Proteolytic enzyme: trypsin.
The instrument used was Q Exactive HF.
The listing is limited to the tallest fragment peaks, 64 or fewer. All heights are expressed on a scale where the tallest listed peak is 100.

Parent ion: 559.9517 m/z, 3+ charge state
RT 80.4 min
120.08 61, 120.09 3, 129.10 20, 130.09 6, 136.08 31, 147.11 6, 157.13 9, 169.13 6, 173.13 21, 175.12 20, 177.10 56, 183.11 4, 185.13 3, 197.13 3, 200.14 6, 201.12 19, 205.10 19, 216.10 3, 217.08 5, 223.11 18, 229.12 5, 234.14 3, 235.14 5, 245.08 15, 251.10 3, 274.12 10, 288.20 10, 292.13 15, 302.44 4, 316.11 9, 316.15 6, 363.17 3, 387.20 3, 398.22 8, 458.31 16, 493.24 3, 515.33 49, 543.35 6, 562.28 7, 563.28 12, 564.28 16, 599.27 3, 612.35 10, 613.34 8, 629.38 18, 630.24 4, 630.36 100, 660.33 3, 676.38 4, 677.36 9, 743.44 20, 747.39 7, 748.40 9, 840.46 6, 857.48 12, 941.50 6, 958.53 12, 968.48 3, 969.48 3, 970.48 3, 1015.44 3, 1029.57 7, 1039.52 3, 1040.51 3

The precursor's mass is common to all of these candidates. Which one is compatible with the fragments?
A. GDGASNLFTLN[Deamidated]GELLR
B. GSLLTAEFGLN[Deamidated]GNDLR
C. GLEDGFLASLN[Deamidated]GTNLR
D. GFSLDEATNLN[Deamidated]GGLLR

Answer: D
b and y ions matched in the spectrum: 2 for A, 2 for B, 2 for C and 11 for D.

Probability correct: 99%
Ion assignments: 175.12 = y1; 288.20 = y2; 458.31 = y4; 515.33 = y5; 630.36 = y6; 743.44 = y7; 857.48 = y8; 958.53 = y9; 1029.57 = y10; 205.10 = b2; 292.13 = b3; 613.34 = y6-NH3; 840.46 = y8-NH3; 941.50 = y9-NH3; 274.12 = b3-H2O; 387.20 = b4-H2O; 177.10 = a2; 173.13 = int. SL-CO; 183.11 = int. SL-H2O; 201.12 = int. SL; 216.10 = int. TN; 217.08 = int. DE-CO; 229.12 = int. LD; 245.08 = int. DE; 316.11 = int. DEA; 316.15 = int. SLD; 120.08 = Imm-F